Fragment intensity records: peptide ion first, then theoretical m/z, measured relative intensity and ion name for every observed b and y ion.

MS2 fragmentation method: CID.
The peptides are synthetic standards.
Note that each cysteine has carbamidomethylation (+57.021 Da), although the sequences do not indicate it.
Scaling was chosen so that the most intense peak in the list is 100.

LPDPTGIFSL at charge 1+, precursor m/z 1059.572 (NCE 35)
m/z 326.171 intensidad 1 b3
m/z 366.202 intensidad 1 y3
m/z 423.224 intensidad 1 b4
m/z 524.271 intensidad 9 b5
m/z 536.308 intensidad 2 y5
m/z 581.293 intensidad 31 b6
m/z 637.356 intensidad 1 y6
m/z 694.377 intensidad 94 b7
m/z 734.408 intensidad 100 y7
m/z 841.445 intensidad 62 b8
m/z 849.435 intensidad 14 y8
m/z 928.477 intensidad 76 b9
m/z 946.488 intensidad 88 y9

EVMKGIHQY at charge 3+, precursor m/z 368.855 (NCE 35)
m/z 104.051 intensidad 1 imm(M)
m/z 182.081 intensidad 20 y1
m/z 224.103 intensidad 1 y3++
m/z 229.118 intensidad 1 b2
m/z 280.645 intensidad 3 y4++
m/z 309.156 intensidad 16 y5++
m/z 310.140 intensidad 5 y2
m/z 360.159 intensidad 10 b3
m/z 373.203 intensidad 100 y6++
m/z 398.213 intensidad 1 b7++
m/z 438.723 intensidad 57 y7++
m/z 447.199 intensidad 48 y3
m/z 462.242 intensidad 5 b8++
m/z 488.254 intensidad 1 b4
m/z 488.258 intensidad 1 y8++
m/z 545.275 intensidad 1 b5
m/z 560.283 intensidad 15 y4
m/z 617.304 intensidad 12 y5
m/z 658.359 intensidad 1 b6
m/z 795.418 intensidad 1 b7

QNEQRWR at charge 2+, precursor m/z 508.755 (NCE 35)
m/z 175.119 intensidad 15 y1
m/z 243.109 intensidad 8 b2
m/z 323.183 intensidad 9 y4++
m/z 361.198 intensidad 1 y2
m/z 372.151 intensidad 7 b3
m/z 421.699 intensidad 3 b6++
m/z 500.210 intensidad 100 b4
m/z 517.299 intensidad 5 y3
m/z 645.358 intensidad 10 y4
m/z 656.311 intensidad 1 b5
m/z 774.401 intensidad 20 y5
m/z 842.390 intensidad 13 b6
m/z 888.443 intensidad 4 y6

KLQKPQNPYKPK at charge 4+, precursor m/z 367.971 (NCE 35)
m/z 122.586 intensidad 1 y2++
m/z 147.113 intensidad 4 y1
m/z 179.113 intensidad 1 y4+++
m/z 185.626 intensidad 1 b3++
m/z 186.634 intensidad 1 y3++
m/z 199.136 intensidad 1 b5+++
m/z 211.464 intensidad 1 y5+++
m/z 242.186 intensidad 8 b2
m/z 244.166 intensidad 33 y2
m/z 249.478 intensidad 1 y6+++
m/z 249.674 intensidad 1 b4++
m/z 268.166 intensidad 1 y4++
m/z 292.164 intensidad 2 y7+++
m/z 298.200 intensidad 1 b5++
m/z 312.187 intensidad 2 b8+++
m/z 316.692 intensidad 22 y5++
m/z 324.515 intensidad 24 y8+++
m/z 362.229 intensidad 2 b6++
m/z 367.213 intensidad 1 y9+++
m/z 370.245 intensidad 1 b3
m/z 372.261 intensidad 16 y3
m/z 373.713 intensidad 6 y6++
m/z 409.900 intensidad 7 y10+++
m/z 419.251 intensidad 11 b7++
m/z 437.743 intensidad 3 y7++
m/z 447.594 intensidad 100 y11+++
m/z 467.777 intensidad 10 b8++
m/z 486.269 intensidad 27 y8++
m/z 498.340 intensidad 3 b4
m/z 535.324 intensidad 6 y4
m/z 549.309 intensidad 9 b9++
m/z 550.317 intensidad 22 y9++
m/z 595.393 intensidad 1 b5
m/z 613.356 intensidad 2 b10++
m/z 614.346 intensidad 11 y10++
m/z 632.377 intensidad 6 y5
m/z 723.451 intensidad 1 b6
m/z 746.420 intensidad 1 y6
m/z 837.494 intensidad 1 b7
m/z 874.478 intensidad 1 y7
m/z 971.531 intensidad 1 y8
m/z 1097.610 intensidad 1 b9
m/z 1099.626 intensidad 1 y9

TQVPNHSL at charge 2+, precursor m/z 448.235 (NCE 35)
m/z 132.102 intensidad 1 y1
m/z 219.134 intensidad 1 y2
m/z 230.114 intensidad 76 b2
m/z 284.148 intensidad 1 y5++
m/z 329.182 intensidad 54 b3
m/z 333.682 intensidad 1 y6++
m/z 339.172 intensidad 1 b6++
m/z 356.193 intensidad 1 y3
m/z 382.688 intensidad 7 b7++
m/z 397.711 intensidad 2 y7++
m/z 426.235 intensidad 2 b4
m/z 470.236 intensidad 1 y4
m/z 540.278 intensidad 1 b5
m/z 567.289 intensidad 100 y5
m/z 666.357 intensidad 63 y6
m/z 677.337 intensidad 2 b6
m/z 764.369 intensidad 1 b7
m/z 794.416 intensidad 1 y7

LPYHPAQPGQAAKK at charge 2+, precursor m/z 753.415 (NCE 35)
m/z 275.208 intensidad 1 y2
m/z 346.245 intensidad 2 y3
m/z 374.207 intensidad 2 b3
m/z 414.240 intensidad 1 y8++
m/z 417.282 intensidad 2 y4
m/z 481.248 intensidad 1 b9++
m/z 498.285 intensidad 3 y10++
m/z 511.266 intensidad 24 b4
m/z 545.277 intensidad 1 b10++
m/z 545.341 intensidad 1 y5
m/z 566.815 intensidad 28 y11++
m/z 580.796 intensidad 3 b11++
m/z 602.362 intensidad 2 y6
m/z 608.319 intensidad 1 b5
m/z 616.315 intensidad 6 b12++
m/z 648.346 intensidad 14 y12++
m/z 679.356 intensidad 4 b6
m/z 680.362 intensidad 12 b13++
m/z 696.873 intensidad 13 y13++
m/z 699.415 intensidad 27 y7
m/z 807.415 intensidad 21 b7
m/z 827.473 intensidad 2 y8
m/z 898.510 intensidad 8 y9
m/z 904.468 intensidad 1 b8
m/z 961.489 intensidad 1 b9
m/z 995.563 intensidad 100 y10
m/z 1089.548 intensidad 5 b10
m/z 1132.622 intensidad 8 y11
m/z 1160.585 intensidad 6 b11
m/z 1231.622 intensidad 11 b12
m/z 1295.686 intensidad 3 y12
m/z 1359.717 intensidad 2 b13
m/z 1392.738 intensidad 1 y13

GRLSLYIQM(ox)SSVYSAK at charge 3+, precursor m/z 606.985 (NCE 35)
m/z 214.130 intensidad 1 b2
m/z 218.150 intensidad 3 y2
m/z 264.169 intensidad 1 b5++
m/z 284.160 intensidad 5 y5++
m/z 305.182 intensidad 20 y3
m/z 327.214 intensidad 3 b3
m/z 345.700 intensidad 11 b6++
m/z 371.193 intensidad 4 y7++
m/z 402.242 intensidad 40 b7++
m/z 414.246 intensidad 2 b4
m/z 444.710 intensidad 21 y8++
m/z 466.272 intensidad 44 b8++
m/z 468.245 intensidad 33 y4
m/z 508.740 intensidad 47 y9++
m/z 527.330 intensidad 25 b5
m/z 539.789 intensidad 100 b9++
m/z 565.282 intensidad 49 y10++
m/z 567.314 intensidad 20 y5
m/z 583.305 intensidad 35 b10++
m/z 626.821 intensidad 5 b11++
m/z 646.813 intensidad 18 y11++
m/z 654.346 intensidad 35 y6
m/z 676.356 intensidad 26 b12++
m/z 690.393 intensidad 78 b6
m/z 703.355 intensidad 4 y12++
m/z 741.378 intensidad 70 y7
m/z 746.871 intensidad 5 y13++
m/z 757.887 intensidad 30 b13++
m/z 801.403 intensidad 17 b14++
m/z 803.413 intensidad 62 y14++
m/z 803.477 intensidad 62 b7
m/z 836.922 intensidad 12 b15++
m/z 881.464 intensidad 2 y15++
m/z 888.413 intensidad 61 y8
m/z 931.536 intensidad 12 b8
m/z 1016.472 intensidad 29 y9
m/z 1078.571 intensidad 1 b9
m/z 1129.556 intensidad 3 y10
m/z 1165.603 intensidad 1 b10
m/z 1252.635 intensidad 1 b11

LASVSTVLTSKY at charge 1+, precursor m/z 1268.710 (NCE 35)
m/z 371.229 intensidad 4 b4
m/z 397.208 intensidad 9 y3
m/z 458.261 intensidad 5 b5
m/z 498.256 intensidad 21 y4
m/z 559.309 intensidad 10 b6
m/z 611.340 intensidad 92 y5
m/z 658.377 intensidad 26 b7
m/z 710.408 intensidad 34 y6
m/z 771.461 intensidad 20 b8
m/z 811.456 intensidad 30 y7
m/z 872.509 intensidad 26 b9
m/z 898.488 intensidad 69 y8
m/z 959.541 intensidad 21 b10
m/z 997.556 intensidad 20 y9
m/z 1084.589 intensidad 56 y10
m/z 1087.636 intensidad 100 b11
m/z 1155.626 intensidad 8 y11

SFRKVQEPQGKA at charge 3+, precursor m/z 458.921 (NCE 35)
m/z 138.089 intensidad 1 y3++
m/z 196.108 intensidad 1 b3++
m/z 202.119 intensidad 2 y4++
m/z 218.150 intensidad 3 y2
m/z 235.108 intensidad 3 b2
m/z 250.645 intensidad 14 y5++
m/z 260.156 intensidad 1 b4++
m/z 275.171 intensidad 8 y3
m/z 309.690 intensidad 13 b5++
m/z 315.166 intensidad 1 y6++
m/z 373.719 intensidad 6 b6++
m/z 379.196 intensidad 1 y7++
m/z 391.209 intensidad 6 b3
m/z 403.230 intensidad 3 y4
m/z 438.240 intensidad 46 b7++
m/z 486.767 intensidad 11 b8++
m/z 492.777 intensidad 4 y9++
m/z 500.283 intensidad 51 y5
m/z 519.304 intensidad 11 b4
m/z 550.796 intensidad 48 b9++
m/z 570.828 intensidad 84 y10++
m/z 579.307 intensidad 100 b10++
m/z 618.372 intensidad 8 b5
m/z 629.325 intensidad 9 y6
m/z 643.354 intensidad 82 b11++
m/z 644.362 intensidad 14 y11++
m/z 746.431 intensidad 5 b6
m/z 757.384 intensidad 1 y7
m/z 856.452 intensidad 1 y8
m/z 875.473 intensidad 13 b7
m/z 972.526 intensidad 1 b8
m/z 984.547 intensidad 1 y9
m/z 1100.585 intensidad 1 b9
m/z 1157.606 intensidad 1 b10

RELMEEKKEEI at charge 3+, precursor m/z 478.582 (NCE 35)
m/z 200.121 intensidad 4 b3++
m/z 261.145 intensidad 8 y2
m/z 286.151 intensidad 12 b2
m/z 323.692 intensidad 19 y5++
m/z 330.163 intensidad 6 b5++
m/z 388.213 intensidad 52 y6++
m/z 390.187 intensidad 8 y3
m/z 399.235 intensidad 71 b3
m/z 452.735 intensidad 12 y7++
m/z 458.731 intensidad 14 b7++
m/z 518.255 intensidad 23 y8++
m/z 518.282 intensidad 23 y4
m/z 522.779 intensidad 20 b8++
m/z 530.276 intensidad 66 b4
m/z 574.797 intensidad 6 y9++
m/z 587.300 intensidad 43 b9++
m/z 639.318 intensidad 3 y10++
m/z 646.377 intensidad 18 y5
m/z 651.822 intensidad 83 b10++
m/z 659.318 intensidad 100 b5
m/z 775.420 intensidad 10 y6
m/z 788.361 intensidad 26 b6
m/z 904.462 intensidad 6 y7
m/z 916.456 intensidad 7 b7
m/z 1035.503 intensidad 1 y8
m/z 1044.551 intensidad 1 b8
m/z 1148.587 intensidad 1 y9

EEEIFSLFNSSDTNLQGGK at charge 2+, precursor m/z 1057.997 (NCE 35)
m/z 388.135 intensidad 4 b3
m/z 389.214 intensidad 8 y4
m/z 460.228 intensidad 1 y9++
m/z 501.219 intensidad 6 b4
m/z 502.298 intensidad 8 y5
m/z 560.765 intensidad 1 y11++
m/z 616.341 intensidad 12 y6
m/z 634.299 intensidad 5 y12++
m/z 648.288 intensidad 8 b5
m/z 717.389 intensidad 30 y7
m/z 735.320 intensidad 8 b6
m/z 832.416 intensidad 20 y8
m/z 848.404 intensidad 20 b7
m/z 864.434 intensidad 8 y16++
m/z 919.448 intensidad 34 y9
m/z 928.955 intensidad 6 y17++
m/z 995.472 intensidad 23 b8
m/z 1006.480 intensidad 47 y10
m/z 1109.515 intensidad 10 b9
m/z 1120.523 intensidad 74 y11
m/z 1196.547 intensidad 12 b10
m/z 1267.591 intensidad 100 y12
m/z 1283.579 intensidad 3 b11
m/z 1380.675 intensidad 28 y13
m/z 1398.606 intensidad 9 b12
m/z 1467.707 intensidad 54 y14
m/z 1499.654 intensidad 5 b13
m/z 1613.697 intensidad 3 b14
m/z 1614.776 intensidad 31 y15
m/z 1726.781 intensidad 10 b15
m/z 1727.860 intensidad 12 y16
m/z 1854.839 intensidad 12 b16
m/z 1856.902 intensidad 1 y17
m/z 1911.861 intensidad 3 b17
m/z 1968.882 intensidad 3 b18

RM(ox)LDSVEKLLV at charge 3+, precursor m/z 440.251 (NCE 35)
m/z 152.576 intensidad 1 b2++
m/z 209.118 intensidad 1 b3++
m/z 231.170 intensidad 1 y2
m/z 266.631 intensidad 1 b4++
m/z 301.200 intensidad 3 y5++
m/z 304.144 intensidad 1 b2
m/z 310.147 intensidad 2 b5++
m/z 344.254 intensidad 1 y3
m/z 350.734 intensidad 21 y6++
m/z 359.681 intensidad 11 b6++
m/z 394.250 intensidad 6 y7++
m/z 417.228 intensidad 4 b3
m/z 424.203 intensidad 5 b7++
m/z 451.763 intensidad 1 y8++
m/z 472.349 intensidad 3 y4
m/z 488.250 intensidad 2 b8++
m/z 508.305 intensidad 1 y9++
m/z 532.255 intensidad 3 b4
m/z 544.792 intensidad 7 b9++
m/z 601.334 intensidad 100 b10++
m/z 601.392 intensidad 100 y5
m/z 619.287 intensidad 6 b5
m/z 700.460 intensidad 1 y6
m/z 718.355 intensidad 2 b6
m/z 787.492 intensidad 1 y7
m/z 847.398 intensidad 1 b7
m/z 975.493 intensidad 1 b8